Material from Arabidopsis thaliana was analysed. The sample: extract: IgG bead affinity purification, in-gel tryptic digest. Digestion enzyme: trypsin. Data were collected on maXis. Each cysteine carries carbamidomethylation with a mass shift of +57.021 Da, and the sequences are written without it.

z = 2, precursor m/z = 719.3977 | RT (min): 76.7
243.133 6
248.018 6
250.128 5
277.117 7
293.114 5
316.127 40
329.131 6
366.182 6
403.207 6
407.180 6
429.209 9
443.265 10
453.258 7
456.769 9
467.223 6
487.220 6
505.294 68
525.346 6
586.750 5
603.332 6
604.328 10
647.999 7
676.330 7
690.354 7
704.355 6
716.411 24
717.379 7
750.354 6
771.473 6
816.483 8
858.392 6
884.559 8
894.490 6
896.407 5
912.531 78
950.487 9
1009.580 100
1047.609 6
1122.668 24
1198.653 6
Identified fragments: y4 (603.332), y5 +L (716.411), y7 +PV (912.531), y7++ (456.769), y8 +P (1009.580), y8++ (505.294), y9 +L (1122.668), b2 +WE (316.127), b3 +L (429.209), int EL (243.133)
Putative peptide: WELPPVLELWR
Reliability: 0.99
Modified residues: none
Chemical formula: C71H104N16O16
Intensity explained: 65%
Backbone bonds with an ion: 5 of 10
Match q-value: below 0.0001
Measured neutral mass: 1436.781 Da
Residues whose order the peaks leave open: W1-E2, P5-V6, E8-R11